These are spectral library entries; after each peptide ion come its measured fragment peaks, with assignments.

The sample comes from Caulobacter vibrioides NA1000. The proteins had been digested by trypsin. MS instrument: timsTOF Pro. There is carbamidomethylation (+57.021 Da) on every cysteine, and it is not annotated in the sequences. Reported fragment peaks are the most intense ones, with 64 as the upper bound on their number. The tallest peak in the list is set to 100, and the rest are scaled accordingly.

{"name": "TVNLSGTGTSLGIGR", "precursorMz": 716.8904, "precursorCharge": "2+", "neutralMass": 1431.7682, "peakList": {"202.124": 8, "244.086": 7, "258.163": 6, "306.144": 13, "315.155": 11, "315.165": [30, "b3"], "324.191": 7, "345.224": [6, "y3"], "353.214": 7, "382.259": 6, "400.259": 8, "402.245": [30, "y4"], "428.248": [20, "b4"], "430.257": 5, "442.196": 5, "442.229": 5, "443.272": 6, "494.262": [11, "y11-H2O^2+"], "497.268": [25, "b5-H2O"], "500.775": 11, "501.248": 8, "503.269": [7, "y11^2+"], "514.259": 6, "514.761": 19, "515.287": [14, "b5"], "515.327": [14, "y5"], "549.317": 6, "559.256": 6, "563.800": 6, "572.299": [8, "b6"], "575.307": 6, "581.778": 8, "582.593": 7, "602.366": [7, "y6"], "603.360": 9, "607.815": 15, "616.831": [34, "y13^2+"], "632.347": 7, "654.344": 8, "655.344": [13, "b7-H2O"], "657.345": 7, "662.844": 10, "674.355": 6, "687.819": 6, "689.277": 12, "698.889": 7, "703.405": [12, "y7"], "708.385": [15, "p-NH3^2+"], "719.327": 5, "760.431": [57, "y8"], "831.431": [9, "b9"], "834.251": 8, "862.475": 13, "918.496": [80, "y10"], "918.527": 5, "985.526": 5, "987.504": 9, "1005.530": [100, "y11"], "1027.513": 36, "1058.544": 7, "1118.624": [30, "y12"], "1128.605": 6, "1414.746": 28, "1431.684": 22}}
Conf.: 0.99

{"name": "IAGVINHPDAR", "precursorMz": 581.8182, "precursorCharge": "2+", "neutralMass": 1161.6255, "peakList": {"246.157": [8, "y2"], "304.165": 2, "315.233": 2, "326.244": 1, "330.183": 2, "341.230": 2, "342.144": 2, "347.209": 1, "382.700": 1, "385.269": 2, "387.389": 2, "400.814": 2, "411.713": [6, "y7^2+"], "424.183": 1, "458.236": [9, "y4"], "459.234": 4, "461.750": 2, "478.262": 1, "482.750": 2, "489.761": [10, "y9^2+"], "491.435": 1, "496.739": 1, "510.788": 1, "520.781": 2, "528.281": 3, "532.760": 1, "536.748": 4, "559.269": 2, "568.335": [3, "b6"], "573.810": 2, "583.611": 1, "583.848": 2, "595.297": [5, "y5"], "642.302": 1, "659.336": 2, "677.410": [1, "a7"], "679.402": 1, "689.377": 1, "692.316": [2, "y6-NH3"], "705.401": [2, "b7"], "705.426": 1, "706.440": 2, "707.413": 2, "709.334": [10, "y6"], "709.394": 4, "711.339": 2, "770.362": 1, "771.338": 2, "790.407": 4, "822.415": [8, "y7"], "824.460": 2, "833.382": 1, "841.419": 2, "861.433": 7, "917.489": [9, "b9"], "978.510": [2, "y9"], "979.507": 9, "1049.540": [2, "y10"], "1050.556": 2, "1060.537": 1, "1162.631": [100, "p"]}}
Conf.: 0.99

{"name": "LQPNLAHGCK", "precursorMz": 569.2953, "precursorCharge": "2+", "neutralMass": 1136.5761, "peakList": {"208.097": 2, "243.153": 2, "264.963": 2, "295.942": 1, "309.153": 2, "337.107": 2, "359.898": 3, "364.162": [5, "y3"], "383.689": 2, "385.179": 2, "385.907": 2, "390.865": 2, "395.808": 2, "396.218": 1, "406.736": 2, "447.205": 2, "450.217": 3, "450.230": 3, "450.899": 1, "456.353": 2, "456.776": 2, "456.953": 4, "462.888": 1, "468.200": 1, "470.753": 2, "470.832": 2, "471.870": 2, "483.210": [2, "y4-H2O"], "484.206": 2, "501.219": [10, "y4"], "503.751": 2, "504.245": [10, "y9-NH3^2+"], "504.741": 5, "507.254": 2, "509.311": 2, "510.888": 1, "516.843": 1, "523.879": 1, "533.284": [6, "int PNLAH"], "544.764": 2, "552.267": 4, "557.249": 2, "566.316": 2, "572.032": 2, "572.259": [10, "y5"], "574.260": 4, "590.308": 7, "592.308": 2, "685.345": [9, "y6"], "722.337": 2, "733.299": 2, "750.326": 4, "750.347": 2, "765.320": 2, "769.338": 2, "799.383": [8, "y7"], "812.356": 2, "814.352": 2, "833.368": 1, "851.416": 1, "878.435": 4, "896.440": [100, "y8"], "896.516": 3, "1008.484": 1}}
Conf.: 0.99